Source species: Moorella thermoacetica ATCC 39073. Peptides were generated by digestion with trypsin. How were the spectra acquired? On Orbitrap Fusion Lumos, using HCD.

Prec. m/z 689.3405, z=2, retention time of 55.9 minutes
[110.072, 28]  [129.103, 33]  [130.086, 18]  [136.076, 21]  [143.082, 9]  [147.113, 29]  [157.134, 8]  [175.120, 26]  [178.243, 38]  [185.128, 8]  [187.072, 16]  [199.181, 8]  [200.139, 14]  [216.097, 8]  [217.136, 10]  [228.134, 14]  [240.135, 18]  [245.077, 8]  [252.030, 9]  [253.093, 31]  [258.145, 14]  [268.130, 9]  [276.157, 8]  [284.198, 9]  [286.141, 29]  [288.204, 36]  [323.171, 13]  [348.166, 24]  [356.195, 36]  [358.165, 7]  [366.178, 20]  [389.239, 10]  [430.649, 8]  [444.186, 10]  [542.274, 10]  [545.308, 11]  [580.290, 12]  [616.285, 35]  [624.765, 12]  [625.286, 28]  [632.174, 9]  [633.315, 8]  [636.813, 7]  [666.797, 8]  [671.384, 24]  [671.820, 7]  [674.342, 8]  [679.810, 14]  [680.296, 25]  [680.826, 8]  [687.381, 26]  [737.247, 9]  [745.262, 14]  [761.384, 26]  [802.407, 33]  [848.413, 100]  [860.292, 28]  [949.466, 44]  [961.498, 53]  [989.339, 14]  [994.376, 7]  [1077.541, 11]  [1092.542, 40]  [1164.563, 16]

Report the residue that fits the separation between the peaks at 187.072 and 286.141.
Gap: 99.069 | Match: valine (V) | Residue mass: 99.068

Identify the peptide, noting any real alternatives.
EGVMLSSEELAGR - firm

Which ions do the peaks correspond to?
175.12: y1
545.31: y5
674.34: y6
761.38: y7
848.41: y8
961.50: y9
1092.54: y10
187.07: b2
286.14: b3
268.13: b3-H2O
258.15: a3
680.83: precursor-NH3²⁺
Likely also present: AAASQFDGGGLDIR/2 at m/z 689.34, with b2 143.08, y2 288.20, y7 687.38, y8 802.41, y10 1077.54, y11 1164.56